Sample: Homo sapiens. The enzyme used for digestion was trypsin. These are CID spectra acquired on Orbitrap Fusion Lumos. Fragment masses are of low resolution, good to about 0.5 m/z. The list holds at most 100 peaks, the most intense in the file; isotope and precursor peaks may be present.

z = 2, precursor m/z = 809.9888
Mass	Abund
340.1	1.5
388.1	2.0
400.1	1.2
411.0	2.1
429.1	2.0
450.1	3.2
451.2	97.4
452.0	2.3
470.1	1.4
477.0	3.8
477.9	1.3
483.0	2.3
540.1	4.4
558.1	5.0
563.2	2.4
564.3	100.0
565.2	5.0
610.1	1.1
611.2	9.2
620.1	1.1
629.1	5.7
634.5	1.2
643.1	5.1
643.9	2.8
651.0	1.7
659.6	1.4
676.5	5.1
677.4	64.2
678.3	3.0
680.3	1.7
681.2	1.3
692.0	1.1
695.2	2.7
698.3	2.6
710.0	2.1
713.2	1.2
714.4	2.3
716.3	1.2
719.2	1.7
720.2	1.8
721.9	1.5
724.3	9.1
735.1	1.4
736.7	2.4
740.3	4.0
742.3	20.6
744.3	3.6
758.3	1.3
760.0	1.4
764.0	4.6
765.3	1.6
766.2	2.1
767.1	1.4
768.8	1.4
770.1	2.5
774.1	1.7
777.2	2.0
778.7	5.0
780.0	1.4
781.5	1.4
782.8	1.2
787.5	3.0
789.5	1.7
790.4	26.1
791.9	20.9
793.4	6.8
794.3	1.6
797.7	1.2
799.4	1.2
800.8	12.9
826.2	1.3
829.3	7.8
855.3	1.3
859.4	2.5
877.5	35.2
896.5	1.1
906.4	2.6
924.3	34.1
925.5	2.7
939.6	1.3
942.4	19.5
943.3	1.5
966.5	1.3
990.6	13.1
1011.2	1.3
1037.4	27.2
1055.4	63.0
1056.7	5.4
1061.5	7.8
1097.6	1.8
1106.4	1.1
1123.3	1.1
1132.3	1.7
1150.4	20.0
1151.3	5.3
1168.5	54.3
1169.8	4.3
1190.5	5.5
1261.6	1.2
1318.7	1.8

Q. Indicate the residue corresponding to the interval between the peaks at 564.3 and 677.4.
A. The peaks are 113.1 apart, matching leucine or isoleucine (L/I) with residue mass 113.1.

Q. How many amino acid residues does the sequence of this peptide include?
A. 14 residues long.

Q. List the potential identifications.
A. TGAAGAEALSLLLK[+304.2071] (prob. 0.99)

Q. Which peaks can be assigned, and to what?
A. 411.0 is b6-H2O; 429.1 is b6; 451.2 is y1; 452.0 is y1 13C; 540.1 is b7-H2O; 558.1 is b7; 564.3 is y2; 565.2 is y2 13C; 611.2 is b8-H2O; 629.1 is b8; 677.4 is y3; 678.3 is y3 13C; 724.3 is b9-H2O; 742.3 is b9; 790.4 is y4; 800.8 is p-H2O²⁺; 829.3 is b10; 859.4 is y5-H2O; 877.5 is y5; 924.3 is b11-H2O; 925.5 is b11-H2O 13C; 942.4 is b11; 943.3 is b11 13C; 990.6 is y6; 1037.4 is b12-H2O; 1055.4 is b12; 1061.5 is y7; 1150.4 is b13-H2O; 1151.3 is b13-H2O 13C; 1168.5 is b13

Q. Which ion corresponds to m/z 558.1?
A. m/z 558.1: b7, the first 7 residues (TGAAGAE), charge 1+.

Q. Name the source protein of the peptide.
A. KAT8 regulatory NSL complex subunit 3 (KANSL3, Q9P2N6), residues 237 to 250.

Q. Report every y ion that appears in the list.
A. y1, y2, y3, y4, y5, y6 and y7.

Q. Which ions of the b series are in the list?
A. b6, b7, b8, b9, b10, b11, b12 and b13.